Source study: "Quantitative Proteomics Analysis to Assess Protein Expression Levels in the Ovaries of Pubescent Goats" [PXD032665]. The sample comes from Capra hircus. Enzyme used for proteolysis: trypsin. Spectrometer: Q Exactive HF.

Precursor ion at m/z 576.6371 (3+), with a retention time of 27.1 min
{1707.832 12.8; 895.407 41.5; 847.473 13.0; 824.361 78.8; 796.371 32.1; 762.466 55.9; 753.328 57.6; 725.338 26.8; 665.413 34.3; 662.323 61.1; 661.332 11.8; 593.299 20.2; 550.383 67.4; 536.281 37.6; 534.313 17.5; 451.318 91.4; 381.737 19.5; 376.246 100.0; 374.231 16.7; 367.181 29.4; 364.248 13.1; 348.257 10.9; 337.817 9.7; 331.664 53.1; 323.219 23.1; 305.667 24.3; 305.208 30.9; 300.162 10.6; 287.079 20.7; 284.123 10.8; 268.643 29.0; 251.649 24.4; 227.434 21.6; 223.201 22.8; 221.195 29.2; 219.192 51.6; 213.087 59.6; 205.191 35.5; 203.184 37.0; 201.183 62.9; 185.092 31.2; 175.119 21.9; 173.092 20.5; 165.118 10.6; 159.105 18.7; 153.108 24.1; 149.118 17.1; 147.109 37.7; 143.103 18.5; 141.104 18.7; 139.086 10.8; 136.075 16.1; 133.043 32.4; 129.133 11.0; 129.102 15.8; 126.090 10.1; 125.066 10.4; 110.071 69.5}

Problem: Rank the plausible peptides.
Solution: (itraq8)-AC(cam)GC(cam)AAAPDVK(itraq8) (secure)

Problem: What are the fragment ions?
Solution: y(1) +K(itraq8) = 451.318, y(2) +V = 550.383, y(3) +D = 665.413, y(4) +P = 762.466, y(4)^2+ = 381.737, b(1) +(itraq8)-A = 376.246, b(2) +C(cam) = 536.281, b(3) +G = 593.299, b(4) +C(cam) = 753.328, b(5) +A = 824.361, b(6) +A = 895.407, a(1) = 348.257, a(4) = 725.338, a(5) = 796.371, int. APD = 284.123, C(cam) immonium = 133.043

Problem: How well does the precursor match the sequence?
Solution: The computed m/z is 576.6391; the error is therefore -3.5 ppm.

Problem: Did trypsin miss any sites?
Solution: Zero missed sites.

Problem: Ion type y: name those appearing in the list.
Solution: y1, y2, y3 and y4.

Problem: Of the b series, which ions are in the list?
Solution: b1, b2, b3, b4, b5 and b6.